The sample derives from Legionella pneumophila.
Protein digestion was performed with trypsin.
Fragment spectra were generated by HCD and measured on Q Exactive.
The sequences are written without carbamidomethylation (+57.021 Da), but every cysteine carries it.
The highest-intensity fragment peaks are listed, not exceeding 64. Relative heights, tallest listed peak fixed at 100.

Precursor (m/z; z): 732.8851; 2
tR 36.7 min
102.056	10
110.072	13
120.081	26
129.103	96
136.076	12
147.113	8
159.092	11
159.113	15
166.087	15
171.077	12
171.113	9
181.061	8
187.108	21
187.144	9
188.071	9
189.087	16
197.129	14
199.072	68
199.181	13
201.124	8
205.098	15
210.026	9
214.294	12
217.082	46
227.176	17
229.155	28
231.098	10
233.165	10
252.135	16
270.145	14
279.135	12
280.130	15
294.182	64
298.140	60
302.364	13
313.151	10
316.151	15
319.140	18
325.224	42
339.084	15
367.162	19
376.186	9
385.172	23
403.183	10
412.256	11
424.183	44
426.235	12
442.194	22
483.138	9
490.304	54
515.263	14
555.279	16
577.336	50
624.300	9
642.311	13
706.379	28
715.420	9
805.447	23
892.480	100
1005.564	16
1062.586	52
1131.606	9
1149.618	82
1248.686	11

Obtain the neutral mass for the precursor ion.
It is 1463.756 Da, since (m/z − 1.00728) × 2 gives that value.

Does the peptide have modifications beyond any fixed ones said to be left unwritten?
No modifications to list.

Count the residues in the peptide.
It contains 14 residues.

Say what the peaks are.
166.09 (y_1), 294.18 (y_2), 490.30 (y_4), 577.34 (y_5), 706.38 (y_6), 805.45 (y_7), 892.48 (y_8), 1005.56 (y_9), 1062.59 (y_10), 1149.62 (y_11), 1248.69 (y_12), 217.08 (b_2), 316.15 (b_3), 403.18 (b_4), 1131.61 (y_11-H2O), 199.07 (b_2-H2O), 298.14 (b_3-H2O), 385.17 (b_4-H2O), 442.19 (b_5-H2O), 555.28 (b_6-H2O), 642.31 (b_7-H2O), 102.06 (a_1), 189.09 (a_2), 159.11 (internal-SV-CO), 171.11 (internal-GL), 187.11 (internal-SV), 197.13 (internal-PV), 201.12 (internal-LS), 325.22 (internal-PVK), 412.26 (internal-SPVK), 120.08 (Imm-F)

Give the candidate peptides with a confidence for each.
ESVSGLSVESPVKF
Chance of being right: 99%
Lower-ranked matches: none

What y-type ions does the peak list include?
y1, y2, y4, y5, y6, y7, y8, y9, y10, y11 and y12.

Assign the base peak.
The peak at m/z 892.480 is y_8: the last 8 residues (SVESPVKF), charge 1+.

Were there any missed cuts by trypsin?
1 skipped, after K13.